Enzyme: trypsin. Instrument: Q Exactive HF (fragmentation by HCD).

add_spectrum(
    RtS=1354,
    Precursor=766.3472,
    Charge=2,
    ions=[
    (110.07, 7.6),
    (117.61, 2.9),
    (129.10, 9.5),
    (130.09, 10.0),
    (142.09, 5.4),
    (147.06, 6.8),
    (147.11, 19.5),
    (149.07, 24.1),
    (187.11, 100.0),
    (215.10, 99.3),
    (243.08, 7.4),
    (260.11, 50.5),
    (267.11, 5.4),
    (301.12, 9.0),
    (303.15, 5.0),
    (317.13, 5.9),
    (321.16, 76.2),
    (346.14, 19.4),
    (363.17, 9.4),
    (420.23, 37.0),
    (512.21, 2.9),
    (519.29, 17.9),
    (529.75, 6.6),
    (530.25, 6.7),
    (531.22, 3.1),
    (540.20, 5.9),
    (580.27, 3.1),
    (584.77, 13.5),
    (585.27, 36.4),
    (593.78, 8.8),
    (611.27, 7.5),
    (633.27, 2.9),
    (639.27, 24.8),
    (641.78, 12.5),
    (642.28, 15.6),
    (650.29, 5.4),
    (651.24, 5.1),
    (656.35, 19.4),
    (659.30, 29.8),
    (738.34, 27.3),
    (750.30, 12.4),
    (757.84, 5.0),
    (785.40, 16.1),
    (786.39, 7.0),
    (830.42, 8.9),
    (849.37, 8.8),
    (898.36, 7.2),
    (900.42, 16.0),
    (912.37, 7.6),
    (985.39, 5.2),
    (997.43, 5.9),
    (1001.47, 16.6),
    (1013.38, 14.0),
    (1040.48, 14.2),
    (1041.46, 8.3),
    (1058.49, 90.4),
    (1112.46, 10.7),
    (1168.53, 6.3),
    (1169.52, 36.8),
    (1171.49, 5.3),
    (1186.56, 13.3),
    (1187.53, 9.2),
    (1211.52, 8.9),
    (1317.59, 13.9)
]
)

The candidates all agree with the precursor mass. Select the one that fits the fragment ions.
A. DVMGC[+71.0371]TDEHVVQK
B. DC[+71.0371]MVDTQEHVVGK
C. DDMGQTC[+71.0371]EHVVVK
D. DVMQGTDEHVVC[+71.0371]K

DVMQGTDEHVVC[+71.0371]K, candidate D. How many b and y ions does each candidate match? 7 for A, 1 for B, 1 for C and 18 for D.

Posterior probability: 0.99
Annotation:
m/z 110.07: Imm-H
m/z 129.10: y1-H2O
m/z 130.09: y1-NH3
m/z 147.11: y1
m/z 187.11: a2
m/z 215.10: b2
m/z 260.11: int. MQ
m/z 267.11: int. EH
m/z 303.15: y2-H2O
m/z 317.13: int. MQG
m/z 321.16: y2
m/z 346.14: b3
m/z 420.23: y3
m/z 519.29: y4
m/z 529.75: y9++
m/z 530.25: y9++ iso1
m/z 531.22: b5
m/z 584.77: y10-H2O++
m/z 585.27: y10-NH3++
m/z 593.78: y10++
m/z 650.29: y11-H2O++
m/z 656.35: y5
m/z 659.30: y11++
m/z 757.84: prec-NH3++
m/z 785.40: y6
m/z 900.42: y7
m/z 1001.47: y8
m/z 1040.48: y9-H2O
m/z 1041.46: y9-NH3
m/z 1058.49: y9
m/z 1112.46: b10
m/z 1168.53: y10-H2O
m/z 1169.52: y10-NH3
m/z 1186.56: y10
m/z 1317.59: y11